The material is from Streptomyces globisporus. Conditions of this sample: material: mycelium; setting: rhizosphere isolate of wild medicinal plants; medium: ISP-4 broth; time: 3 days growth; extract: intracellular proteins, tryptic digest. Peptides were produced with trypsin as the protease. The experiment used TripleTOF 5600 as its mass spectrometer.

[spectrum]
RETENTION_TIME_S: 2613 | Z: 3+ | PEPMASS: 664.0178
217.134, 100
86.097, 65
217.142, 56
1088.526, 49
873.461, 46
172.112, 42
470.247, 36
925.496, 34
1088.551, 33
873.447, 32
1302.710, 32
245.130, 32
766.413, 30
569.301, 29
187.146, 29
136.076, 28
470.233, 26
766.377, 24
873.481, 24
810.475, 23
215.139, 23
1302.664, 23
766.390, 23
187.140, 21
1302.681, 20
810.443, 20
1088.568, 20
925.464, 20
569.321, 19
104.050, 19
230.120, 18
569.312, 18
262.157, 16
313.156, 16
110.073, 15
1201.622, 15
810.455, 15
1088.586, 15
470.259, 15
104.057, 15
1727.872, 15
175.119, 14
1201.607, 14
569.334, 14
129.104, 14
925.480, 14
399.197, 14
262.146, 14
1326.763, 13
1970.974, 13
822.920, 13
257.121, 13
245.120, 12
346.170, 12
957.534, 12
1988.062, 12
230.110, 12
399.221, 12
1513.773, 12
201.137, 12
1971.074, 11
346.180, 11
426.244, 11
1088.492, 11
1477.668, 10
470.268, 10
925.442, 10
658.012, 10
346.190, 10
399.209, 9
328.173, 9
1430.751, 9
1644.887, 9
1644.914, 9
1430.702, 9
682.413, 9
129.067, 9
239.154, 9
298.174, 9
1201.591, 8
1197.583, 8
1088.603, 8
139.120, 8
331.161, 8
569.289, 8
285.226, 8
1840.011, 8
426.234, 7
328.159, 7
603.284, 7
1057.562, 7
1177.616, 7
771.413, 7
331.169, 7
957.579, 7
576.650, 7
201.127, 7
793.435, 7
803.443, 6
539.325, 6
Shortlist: {"MLTITQTLYDQIVAHSR": "99%"}
Modifications: none
Molecular formula: C87H144N24O27S
Calculated mass: 1989.0353 Da
Explained intensity: 36%
Cleavages seen: 15 of 16
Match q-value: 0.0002
Neutral mass: 1989.032 Da
Annotation: y1 = 175.119 | y2 = 262.146 | y3 = 399.209 | y4 = 470.247 | y5 = 569.312 | y6 = 682.413 | y7 = 810.455 | y8 = 925.480 | y9 = 1088.551 | y10 = 1201.622 | y11 = 1302.681 | y12 = 1430.751 | y13²⁺ = 766.390 | y14 = 1644.887 | y15²⁺ = 873.461 | b2 = 245.130 | b3 = 346.180 | y2-NH3 = 245.120 | y7-NH3 = 793.435 | y13-H2O = 1513.773 | b3-H2O = 328.173 | b7-H2O = 771.413 | a2 = 217.134 | precursor-H2O³⁺ = 658.012 | internal TQT = 331.161 | Imm-L/I = 86.097 | Imm-M = 104.050 | Imm-H = 110.073 | Imm-Y = 136.076